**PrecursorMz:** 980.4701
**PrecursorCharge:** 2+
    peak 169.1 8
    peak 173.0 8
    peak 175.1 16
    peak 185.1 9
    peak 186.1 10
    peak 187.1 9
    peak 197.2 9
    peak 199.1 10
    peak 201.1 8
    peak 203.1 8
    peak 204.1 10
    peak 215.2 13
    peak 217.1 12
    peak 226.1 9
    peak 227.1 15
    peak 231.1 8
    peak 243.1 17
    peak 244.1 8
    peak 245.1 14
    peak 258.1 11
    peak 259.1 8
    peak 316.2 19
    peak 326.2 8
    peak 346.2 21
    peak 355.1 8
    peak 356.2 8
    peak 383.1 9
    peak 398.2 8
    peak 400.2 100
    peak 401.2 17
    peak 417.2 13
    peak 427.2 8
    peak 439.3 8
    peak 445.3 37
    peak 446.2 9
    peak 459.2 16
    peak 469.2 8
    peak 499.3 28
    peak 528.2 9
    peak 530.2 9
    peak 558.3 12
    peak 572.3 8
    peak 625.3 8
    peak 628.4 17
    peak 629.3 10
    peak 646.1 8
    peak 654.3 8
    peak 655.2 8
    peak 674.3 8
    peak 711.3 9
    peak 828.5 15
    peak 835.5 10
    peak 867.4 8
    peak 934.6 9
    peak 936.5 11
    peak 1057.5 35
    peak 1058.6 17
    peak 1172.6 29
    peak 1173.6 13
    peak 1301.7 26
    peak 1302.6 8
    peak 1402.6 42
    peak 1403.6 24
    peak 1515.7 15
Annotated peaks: y1 or a2 175.1 | b2-H2O 185.1 | b2-NH3 186.1 | b2 203.1 | b3 316.2 | y4-NH3 383.1 | y4 400.2 | y4 iso1 401.2 | a4 417.2 | b4-H2O 427.2 | b4 445.3 | b4 iso1 446.2 | y5 499.3 | a5 530.2 | b5 558.3 | y6 628.4 | y8 828.5 | y11 1057.5 | y11 iso1 1058.6 | y12 1172.6 | y12 iso1 1173.6 | y13 1301.7 | y13 iso1 1302.6 | y14 1402.6 | y14 iso1 1403.6 | y15 1515.7
Candidates:
1) VCLEITEDGGDSIEVPGAR, very strong
Elemental formula: C81H134N22O32S
Calculated mass: 1958.9255 Da
Share of listed intensity explained: 59%
Cleavages seen: 11 of 18
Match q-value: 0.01
Protein match: Serpin B5 (SERPINB5, P36952)
Residues: 322-340
Neutral mass: 1958.926 Da

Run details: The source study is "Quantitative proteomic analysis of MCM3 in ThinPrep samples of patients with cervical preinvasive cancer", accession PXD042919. Sample organism: Homo sapiens. Conditions of this sample: material: cervical cytology cells (ThinPrep liquid-based sample); method: Orbitrap Fusion Lumos, DDA. Enzyme used for proteolysis: trypsin. The fragment scans are low resolution (about ±0.5 m/z).